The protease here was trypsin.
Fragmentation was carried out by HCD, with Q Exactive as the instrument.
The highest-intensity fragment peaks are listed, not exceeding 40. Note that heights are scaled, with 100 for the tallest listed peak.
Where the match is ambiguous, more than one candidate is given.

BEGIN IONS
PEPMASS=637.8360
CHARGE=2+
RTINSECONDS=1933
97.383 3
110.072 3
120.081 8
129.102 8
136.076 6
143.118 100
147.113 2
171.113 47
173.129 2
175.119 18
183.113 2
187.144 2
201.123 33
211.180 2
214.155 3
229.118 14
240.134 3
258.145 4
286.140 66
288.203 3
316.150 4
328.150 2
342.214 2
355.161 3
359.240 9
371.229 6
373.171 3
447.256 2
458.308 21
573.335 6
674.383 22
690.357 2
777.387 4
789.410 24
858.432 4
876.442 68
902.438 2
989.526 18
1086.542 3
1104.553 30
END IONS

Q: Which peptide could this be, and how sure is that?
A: GIDLSDTDVAIR (firm, 99%)

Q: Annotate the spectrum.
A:
143.12	a(2)
171.11	b(2)
173.13	internal-LS-28
175.12	y(1)
183.11	internal-LS-18
201.12	internal-LS
229.12	internal-ID
258.15	a(3)
286.14	b(3)
288.20	y(2)
316.15	internal-DLS
342.21	y(3)-17
359.24	y(3)
458.31	y(4)
573.34	y(5)
674.38	y(6)
789.41	y(7)
858.43	y(8)-18
876.44	y(8)
989.53	y(9)
1086.54	y(10)-18
1104.55	y(10)